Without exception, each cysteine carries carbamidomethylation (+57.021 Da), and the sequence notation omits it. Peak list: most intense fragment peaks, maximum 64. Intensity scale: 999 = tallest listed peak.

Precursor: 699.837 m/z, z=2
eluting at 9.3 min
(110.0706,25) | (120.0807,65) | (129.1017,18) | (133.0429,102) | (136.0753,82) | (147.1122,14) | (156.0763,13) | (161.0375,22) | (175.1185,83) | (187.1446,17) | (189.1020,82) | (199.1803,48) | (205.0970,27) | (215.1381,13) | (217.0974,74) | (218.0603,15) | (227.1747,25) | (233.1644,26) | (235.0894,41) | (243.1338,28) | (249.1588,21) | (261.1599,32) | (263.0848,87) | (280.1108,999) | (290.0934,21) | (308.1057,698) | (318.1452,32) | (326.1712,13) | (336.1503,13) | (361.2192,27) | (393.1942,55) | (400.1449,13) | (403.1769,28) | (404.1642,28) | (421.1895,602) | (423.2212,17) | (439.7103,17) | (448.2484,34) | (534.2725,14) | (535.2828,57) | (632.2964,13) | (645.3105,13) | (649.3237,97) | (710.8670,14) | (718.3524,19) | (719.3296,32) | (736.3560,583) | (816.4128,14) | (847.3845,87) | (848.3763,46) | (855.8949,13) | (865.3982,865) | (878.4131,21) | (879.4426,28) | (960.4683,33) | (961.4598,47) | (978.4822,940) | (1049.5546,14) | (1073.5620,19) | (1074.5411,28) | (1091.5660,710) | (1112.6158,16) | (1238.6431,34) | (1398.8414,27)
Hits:
1. CFLLESNSSSVR [0.99]
Modified residues: only the fixed ones | Formula: C58H95N17O21S | Calculated mass: 1397.6609 Da | Matched intensity: 89% | Bonds covered: 10 of 11 | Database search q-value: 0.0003 | Order not shown by the fragments: S10-V11
Ion assignments:
imm. F: 120.0807
a1: 133.0429
y1: 175.1185
int. LL-CO: 199.1803
int. LE-CO: 215.1381
int. LL: 227.1747
int. FL-CO: 233.1644
int. LE: 243.1338
int. FL: 261.1599
a2: 280.1108
b2-H2O: 290.0934
b2: 308.1057
y3: 361.2192
a3: 393.1942
b3-H2O: 403.1769
b3: 421.1895
y4: 448.2484
b4: 534.2725
y5: 535.2828
y6-NH3: 632.2964
b5-H2O: 645.3105
y6: 649.3237
y7-H2O: 718.3524
y7-NH3: 719.3296
y7: 736.3560
y8-H2O: 847.3845
y8-NH3: 848.3763
y8: 865.3982
y9-H2O: 960.4683
y9-NH3: 961.4598
y9: 978.4822
y10-H2O: 1073.5620
y10-NH3: 1074.5411
y10: 1091.5660
y11: 1238.6431

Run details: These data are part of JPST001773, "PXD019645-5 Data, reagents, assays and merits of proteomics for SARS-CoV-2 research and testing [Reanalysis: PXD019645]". For digestion, trypsin was used. Which instrument? Orbitrap Fusion Lumos.